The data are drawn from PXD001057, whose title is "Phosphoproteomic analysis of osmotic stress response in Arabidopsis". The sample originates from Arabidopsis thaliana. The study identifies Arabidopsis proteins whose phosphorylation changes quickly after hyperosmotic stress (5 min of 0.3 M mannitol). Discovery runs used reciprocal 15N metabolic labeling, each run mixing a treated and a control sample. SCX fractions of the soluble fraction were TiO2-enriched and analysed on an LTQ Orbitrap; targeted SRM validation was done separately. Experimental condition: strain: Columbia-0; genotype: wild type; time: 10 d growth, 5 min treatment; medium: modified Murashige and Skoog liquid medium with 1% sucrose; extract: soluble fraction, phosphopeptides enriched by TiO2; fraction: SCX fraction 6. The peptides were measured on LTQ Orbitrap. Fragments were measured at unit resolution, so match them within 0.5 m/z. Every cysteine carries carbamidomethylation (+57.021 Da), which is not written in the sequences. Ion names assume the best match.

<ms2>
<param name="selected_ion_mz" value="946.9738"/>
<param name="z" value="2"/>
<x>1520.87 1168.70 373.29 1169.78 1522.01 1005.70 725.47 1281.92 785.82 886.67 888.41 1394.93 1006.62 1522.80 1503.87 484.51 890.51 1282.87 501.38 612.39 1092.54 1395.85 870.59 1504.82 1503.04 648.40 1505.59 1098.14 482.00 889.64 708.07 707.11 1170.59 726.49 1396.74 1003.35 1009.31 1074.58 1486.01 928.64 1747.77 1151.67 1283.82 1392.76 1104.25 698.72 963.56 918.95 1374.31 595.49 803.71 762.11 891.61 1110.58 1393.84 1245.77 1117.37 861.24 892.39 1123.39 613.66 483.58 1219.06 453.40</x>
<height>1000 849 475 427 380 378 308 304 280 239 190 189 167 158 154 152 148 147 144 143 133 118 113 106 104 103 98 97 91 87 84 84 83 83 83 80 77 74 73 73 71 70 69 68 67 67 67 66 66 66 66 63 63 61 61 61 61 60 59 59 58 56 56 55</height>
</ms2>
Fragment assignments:
| m/z | ion |
|---|---|
| 373.29 | y3 |
| 501.38 | y4 |
| 648.40 | y5 |
| 890.51 | y7 |
| 1005.70 | y8 |
| 1168.70 | y9 |
| 1281.92 | y10 |
| 1394.93 | y11 |
| 1522.80 | y12 |
| 762.11 | y12++ |
| 861.24 | y14++ |
| 612.39 | b6 |
| 725.47 | b7 |
| 1245.77 | b11 |
| 1392.76 | b12 |
| 1520.87 | b13 |
| 1151.67 | y9-NH3 |
| 595.49 | b6-NH3 |
| 870.59 | b8-H2O |
| 1503.87 | b13-NH3 |
| 726.49 | b7 isotope |
| 891.61 | y7 isotope |
| 1006.62 | y8 isotope |
| 1169.78 | y9 isotope |
| 1282.87 | y10 isotope |
| 1393.84 | b12 isotope |
| 1395.85 | y11 isotope |
| 1522.01 | b13 isotope |
Candidate sequences:
* N[Deamidated]GVVQLIYN[Deamidated]NQFQPEK - 90%
* N[Deamidated]GVVQLIYNN[Deamidated]QFQPEK - 5%
Localization is not certain.
Elemental formula: C85H129N21O28 | Calculated mass: 1891.9316 Da | Precursor mass error: +0.8 ppm | Observed mass: 1891.933 Da | Order taken from the database: N1-G2, N10-Q11, P14-K16